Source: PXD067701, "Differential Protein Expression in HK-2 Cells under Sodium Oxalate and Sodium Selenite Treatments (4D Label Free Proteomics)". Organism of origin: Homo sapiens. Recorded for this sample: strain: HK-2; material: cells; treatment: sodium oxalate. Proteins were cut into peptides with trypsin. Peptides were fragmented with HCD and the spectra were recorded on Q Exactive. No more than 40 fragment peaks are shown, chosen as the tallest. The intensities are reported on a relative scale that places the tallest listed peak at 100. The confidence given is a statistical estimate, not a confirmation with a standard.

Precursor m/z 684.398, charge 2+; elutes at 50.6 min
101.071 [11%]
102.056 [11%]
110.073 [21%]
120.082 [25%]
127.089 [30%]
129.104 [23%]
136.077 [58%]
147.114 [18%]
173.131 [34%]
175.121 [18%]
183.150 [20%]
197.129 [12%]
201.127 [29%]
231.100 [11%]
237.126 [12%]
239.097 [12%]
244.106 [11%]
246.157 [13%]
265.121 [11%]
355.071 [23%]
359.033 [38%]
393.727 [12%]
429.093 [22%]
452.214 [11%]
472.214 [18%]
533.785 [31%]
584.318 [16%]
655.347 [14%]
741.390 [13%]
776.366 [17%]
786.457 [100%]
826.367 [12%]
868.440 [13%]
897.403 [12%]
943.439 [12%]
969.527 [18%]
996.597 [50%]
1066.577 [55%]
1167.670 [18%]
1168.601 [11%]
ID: SIGNPIPTVVSGAR
Est. probability: 60%
Ions assigned: {"175.121": "y_1", "246.157": "y_2", "786.457": "y_8", "393.727": "y_8++", "996.597": "y_10", "1167.670": "y_12", "584.318": "y_12++", "201.127": "b_2", "452.214": "b_5-NH3", "173.131": "a_2"}